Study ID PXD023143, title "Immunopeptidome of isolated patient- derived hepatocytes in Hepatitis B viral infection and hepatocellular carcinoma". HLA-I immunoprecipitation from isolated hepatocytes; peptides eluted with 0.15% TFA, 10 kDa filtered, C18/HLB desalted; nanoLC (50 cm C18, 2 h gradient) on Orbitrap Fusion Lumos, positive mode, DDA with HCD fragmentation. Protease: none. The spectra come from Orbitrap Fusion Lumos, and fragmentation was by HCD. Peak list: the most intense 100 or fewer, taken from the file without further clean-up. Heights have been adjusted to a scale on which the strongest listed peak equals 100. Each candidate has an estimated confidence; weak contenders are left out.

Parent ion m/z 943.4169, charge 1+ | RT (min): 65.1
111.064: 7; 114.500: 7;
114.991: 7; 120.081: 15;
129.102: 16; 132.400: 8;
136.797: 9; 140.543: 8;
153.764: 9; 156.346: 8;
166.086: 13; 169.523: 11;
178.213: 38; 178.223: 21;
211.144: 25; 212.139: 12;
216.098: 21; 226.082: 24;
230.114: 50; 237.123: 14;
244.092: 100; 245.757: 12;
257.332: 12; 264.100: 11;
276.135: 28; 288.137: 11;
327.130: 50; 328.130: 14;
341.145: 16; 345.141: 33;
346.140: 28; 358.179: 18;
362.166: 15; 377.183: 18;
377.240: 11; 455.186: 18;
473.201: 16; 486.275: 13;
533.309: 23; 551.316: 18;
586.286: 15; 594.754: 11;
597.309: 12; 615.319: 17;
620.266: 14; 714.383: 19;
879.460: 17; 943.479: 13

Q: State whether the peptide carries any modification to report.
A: Modifications to report: none.

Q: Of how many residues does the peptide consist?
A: Its length is 8 residues.

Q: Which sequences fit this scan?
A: NETQFSAF (99%)

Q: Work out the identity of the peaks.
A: immonium F 120.081; y1 166.086; a2 216.098; y2 237.123; b2 244.092; b3 345.141; internal TQF 377.183; b4-H2O 455.186; b4 473.201; b5 620.266

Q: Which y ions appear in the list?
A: y1 and y2.

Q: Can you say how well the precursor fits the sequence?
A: A theoretical m/z of 943.4156 puts the error at +1.4 ppm.